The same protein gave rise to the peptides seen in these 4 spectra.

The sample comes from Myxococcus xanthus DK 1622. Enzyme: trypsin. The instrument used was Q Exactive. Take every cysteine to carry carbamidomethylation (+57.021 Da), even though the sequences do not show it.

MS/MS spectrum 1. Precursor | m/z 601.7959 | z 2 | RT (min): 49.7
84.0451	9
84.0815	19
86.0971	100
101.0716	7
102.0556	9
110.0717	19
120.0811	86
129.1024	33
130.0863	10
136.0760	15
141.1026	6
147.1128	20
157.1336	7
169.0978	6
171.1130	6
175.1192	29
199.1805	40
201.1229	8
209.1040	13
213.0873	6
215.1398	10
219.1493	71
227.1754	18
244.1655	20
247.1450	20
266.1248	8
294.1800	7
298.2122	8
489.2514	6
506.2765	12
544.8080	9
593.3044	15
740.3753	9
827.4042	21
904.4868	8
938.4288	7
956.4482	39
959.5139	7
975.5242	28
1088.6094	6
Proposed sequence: FVESFSPYAR, probability 99%
Marked peaks:
- y1, 175.1192
- y4, 506.2765
- y5, 593.3044
- y6, 740.3753
- y7, 827.4042
- y8, 956.4482
- b2, 247.1450
- y4-NH3, 489.2514
- y8-H2O, 938.4288
- a2, 219.1493
- immonium E-H2O, 84.0451
- immonium E, 102.0556
- immonium F, 120.0811
- immonium Y, 136.0760

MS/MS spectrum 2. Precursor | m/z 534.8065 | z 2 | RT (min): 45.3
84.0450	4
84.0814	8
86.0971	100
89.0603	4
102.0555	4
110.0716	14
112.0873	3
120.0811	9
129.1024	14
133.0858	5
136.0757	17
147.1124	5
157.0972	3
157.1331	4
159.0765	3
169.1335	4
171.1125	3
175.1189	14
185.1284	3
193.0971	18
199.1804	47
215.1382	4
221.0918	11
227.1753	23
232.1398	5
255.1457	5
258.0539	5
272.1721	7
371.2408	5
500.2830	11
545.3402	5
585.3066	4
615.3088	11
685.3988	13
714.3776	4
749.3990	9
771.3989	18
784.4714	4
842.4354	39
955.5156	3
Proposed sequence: LLAGVDEVPR, probability 99%
Marked peaks:
- y1, 175.1189
- y2, 272.1721
- y3, 371.2408
- y4, 500.2830
- y5, 615.3088
- y6, 714.3776
- y7, 771.3989
- y8, 842.4354
- y9, 955.5156
- b2, 227.1753
- y2-NH3, 255.1457
- a2, 199.1804
- int(GV-CO), 129.1024
- int(GV), 157.0972
- int(LA-CO), 157.1331
- int(LA), 185.1284
- immonium E-H2O, 84.0450
- immonium L/I, 86.0971
- immonium E, 102.0555
- immonium R-NH3, 112.0873

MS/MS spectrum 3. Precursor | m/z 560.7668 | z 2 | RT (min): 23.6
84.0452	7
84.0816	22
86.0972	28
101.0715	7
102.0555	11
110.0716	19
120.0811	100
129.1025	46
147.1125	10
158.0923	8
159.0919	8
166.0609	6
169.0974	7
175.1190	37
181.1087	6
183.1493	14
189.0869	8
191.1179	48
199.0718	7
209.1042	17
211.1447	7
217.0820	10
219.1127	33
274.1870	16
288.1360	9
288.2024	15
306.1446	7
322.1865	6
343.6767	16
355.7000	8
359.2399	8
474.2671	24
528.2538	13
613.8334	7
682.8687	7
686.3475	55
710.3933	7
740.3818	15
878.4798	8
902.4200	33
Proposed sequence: FASEPDAEVR, probability 99%
Marked peaks:
- y1, 175.1190
- y2, 274.1870
- y4, 474.2671
- y6, 686.3475
- y6++, 343.6767
- y8, 902.4200
- b2, 219.1127
- b3, 306.1446
- y1-NH3, 158.0923
- b3-H2O, 288.1360
- a2, 191.1179
- int(SE-CO), 189.0869
- int(SE-H2O), 199.0718
- int(SE), 217.0820
- immonium E-H2O, 84.0452
- immonium E, 102.0555
- immonium F, 120.0811

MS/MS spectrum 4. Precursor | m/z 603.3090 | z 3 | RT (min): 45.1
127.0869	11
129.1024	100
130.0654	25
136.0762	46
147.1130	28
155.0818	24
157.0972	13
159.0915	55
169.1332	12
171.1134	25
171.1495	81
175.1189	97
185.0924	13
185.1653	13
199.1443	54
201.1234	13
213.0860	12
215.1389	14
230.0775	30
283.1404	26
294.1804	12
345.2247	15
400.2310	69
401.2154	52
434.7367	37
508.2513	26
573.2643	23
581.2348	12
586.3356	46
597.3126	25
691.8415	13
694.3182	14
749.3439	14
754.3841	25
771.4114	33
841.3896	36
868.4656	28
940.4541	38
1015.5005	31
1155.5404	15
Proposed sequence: ADGEAHLFVPGQSVPQR, probability 99%
Marked peaks:
- y1, 175.1189
- y3, 400.2310
- y5, 586.3356
- y7, 771.4114
- y8, 868.4656
- y8++, 434.7367
- b6, 581.2348
- b7, 694.3182
- b8, 841.3896
- b9, 940.4541
- y7-NH3, 754.3841
- precursor-H2O+++, 597.3126
- int(PGQ), 283.1404

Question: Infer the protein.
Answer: UvrABC system protein A (uvrA, Q1D9R5).